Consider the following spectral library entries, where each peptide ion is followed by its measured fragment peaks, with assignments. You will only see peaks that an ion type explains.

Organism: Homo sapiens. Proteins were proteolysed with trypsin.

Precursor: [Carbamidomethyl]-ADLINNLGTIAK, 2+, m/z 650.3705
[216.097 159] <a2>
[244.092 469] <b2>
[331.236 64] <y3>
[357.178 484] <b3>
[455.261 105] <internal LINN>
[489.307 302] <y5>
[602.389 218] <y6>
[681.327 69] <b6-NH3>
[716.429 356] <y7>
[813.439 113] <y8-NH3>
[830.475 1000] <y8>
[926.522 63] <y9-NH3>
[943.556 753] <y9>
[1056.647 409] <y10>
[1171.681 121] <y11>
P(correct): 90%